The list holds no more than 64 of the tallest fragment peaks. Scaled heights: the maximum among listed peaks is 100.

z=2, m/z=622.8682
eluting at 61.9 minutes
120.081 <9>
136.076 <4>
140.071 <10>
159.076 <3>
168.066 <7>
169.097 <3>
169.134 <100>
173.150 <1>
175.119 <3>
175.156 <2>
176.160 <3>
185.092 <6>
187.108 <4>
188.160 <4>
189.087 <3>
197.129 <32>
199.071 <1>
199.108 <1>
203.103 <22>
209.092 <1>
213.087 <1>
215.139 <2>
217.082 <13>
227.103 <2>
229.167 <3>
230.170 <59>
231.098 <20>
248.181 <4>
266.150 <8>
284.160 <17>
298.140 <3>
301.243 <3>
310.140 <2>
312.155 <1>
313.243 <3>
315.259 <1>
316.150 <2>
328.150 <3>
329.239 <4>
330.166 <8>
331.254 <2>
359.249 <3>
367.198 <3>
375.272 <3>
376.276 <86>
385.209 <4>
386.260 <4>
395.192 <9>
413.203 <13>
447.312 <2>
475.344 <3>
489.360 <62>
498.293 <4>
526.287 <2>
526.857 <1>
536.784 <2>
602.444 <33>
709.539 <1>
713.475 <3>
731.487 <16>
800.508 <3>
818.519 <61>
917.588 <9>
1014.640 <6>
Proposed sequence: TEPVETVLK(+229.16)
Match confidence: very strong, 99%
Chemical formula: C53[13C]4H98N11[15N]O18
Error: -0.7 ppm
Observed mass: 1243.722 Da
Explained peaks: 376.276 [y(1) +K(+229.16)], 489.360 [y(2) +L], 818.519 [y(5) +ETV], 917.588 [y(6) +V], 1014.640 [y(7) +P], 231.098 [b(2) +TE], 328.150 [b(3) +P], 359.249 [y(1)-NH3], 800.508 [y(5)-H2O], 213.087 [b(2)-H2O], 310.140 [b(3)-H2O], 203.103 [a(2)], 312.155 [internal VET-H2O], 330.166 [internal VET], 526.287 [internal PVETV], 230.170 [whole tag]

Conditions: The sample analysed here came from Mus musculus. Sample details: material: liver. Proteins were proteolysed with trypsin. Source instrument: Q Exactive HF.